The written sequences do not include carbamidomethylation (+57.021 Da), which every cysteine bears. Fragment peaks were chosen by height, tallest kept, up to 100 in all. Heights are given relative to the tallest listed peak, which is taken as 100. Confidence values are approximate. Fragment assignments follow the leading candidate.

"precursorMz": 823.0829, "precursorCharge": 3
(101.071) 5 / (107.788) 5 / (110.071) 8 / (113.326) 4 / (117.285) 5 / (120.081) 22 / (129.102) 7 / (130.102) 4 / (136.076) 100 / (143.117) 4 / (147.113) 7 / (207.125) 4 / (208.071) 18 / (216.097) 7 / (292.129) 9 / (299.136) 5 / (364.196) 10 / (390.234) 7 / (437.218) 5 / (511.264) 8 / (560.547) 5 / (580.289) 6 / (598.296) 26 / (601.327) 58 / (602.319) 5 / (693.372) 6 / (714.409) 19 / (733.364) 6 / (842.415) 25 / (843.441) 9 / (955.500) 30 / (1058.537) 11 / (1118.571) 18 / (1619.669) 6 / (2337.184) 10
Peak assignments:
Q immonium 101.071
H immonium 110.071
F immonium 120.081
y1-H2O 129.102
Y immonium 136.076
y1 147.113
internal QS 216.097
internal YQ 292.129
b3 364.196
y4 390.234
b4 511.264
b5-H2O 580.289
b5 598.296
y6 601.327
y7 714.409
b7 842.415
b8 955.500
y10 1058.537
b9 1118.571
Proposed sequence: [Acetyl]-LAHFSPFLYYQSQELPNGSVK (85%)
PTMs: acetylation on the N-terminus; Molecular formula: C116H167N27O33; Share of listed intensity explained: 79%; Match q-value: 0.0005; Precursor neutral mass: 2466.227 Da

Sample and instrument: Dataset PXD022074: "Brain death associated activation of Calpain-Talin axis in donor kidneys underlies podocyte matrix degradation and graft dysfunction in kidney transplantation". Species of origin: Homo sapiens. The protease here was trypsin. Instrument | Q Exactive HF.